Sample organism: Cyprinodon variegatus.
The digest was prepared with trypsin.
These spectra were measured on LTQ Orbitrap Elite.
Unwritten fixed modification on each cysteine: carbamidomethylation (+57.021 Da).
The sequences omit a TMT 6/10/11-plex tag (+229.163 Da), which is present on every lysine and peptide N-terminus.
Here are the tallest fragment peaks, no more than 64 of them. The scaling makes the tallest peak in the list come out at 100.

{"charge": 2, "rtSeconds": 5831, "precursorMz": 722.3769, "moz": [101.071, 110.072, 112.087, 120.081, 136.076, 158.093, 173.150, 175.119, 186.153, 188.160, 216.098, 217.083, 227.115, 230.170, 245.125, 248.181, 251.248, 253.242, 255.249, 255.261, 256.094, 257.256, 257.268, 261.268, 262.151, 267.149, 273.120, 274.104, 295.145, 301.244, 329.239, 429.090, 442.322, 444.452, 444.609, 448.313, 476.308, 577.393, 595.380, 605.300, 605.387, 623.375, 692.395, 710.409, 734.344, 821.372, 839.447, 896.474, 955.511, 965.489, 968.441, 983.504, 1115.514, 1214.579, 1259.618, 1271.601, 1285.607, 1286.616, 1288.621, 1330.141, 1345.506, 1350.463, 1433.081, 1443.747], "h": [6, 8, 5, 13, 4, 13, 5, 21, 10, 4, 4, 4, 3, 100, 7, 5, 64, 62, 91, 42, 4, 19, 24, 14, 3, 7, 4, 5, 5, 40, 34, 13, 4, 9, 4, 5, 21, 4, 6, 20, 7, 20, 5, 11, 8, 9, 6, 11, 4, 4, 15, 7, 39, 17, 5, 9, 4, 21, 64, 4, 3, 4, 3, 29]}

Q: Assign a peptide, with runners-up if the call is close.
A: VFFSEGSQASR
Confidence in the match: almost certain, 99%

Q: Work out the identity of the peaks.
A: 175.119 y1; 262.151 y2; 605.300 y6; 734.344 y7; 821.372 y8; 968.441 y9; 1115.514 y10; 329.239 b1; 476.308 b2; 623.375 b3; 710.409 b4; 839.447 b5; 896.474 b6; 983.504 b7; 158.093 y1-NH3; 245.125 y2-NH3; 692.395 b4-H2O; 965.489 b7-H2O; 301.244 a1; 448.313 a2; 595.380 a3; 955.511 a7; 1443.747 parent; 256.094 SEG-H2O internal; 273.120 GSQ internal; 274.104 SEG internal; 101.071 imm(Q); 112.087 imm(R-NH3); 120.081 imm(F); 230.170 whole tag

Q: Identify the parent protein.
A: Methylcrotonoyl-CoA carboxylase subunit alpha, mitochondrial (A0A3Q2GJS0), residues 686 to 696.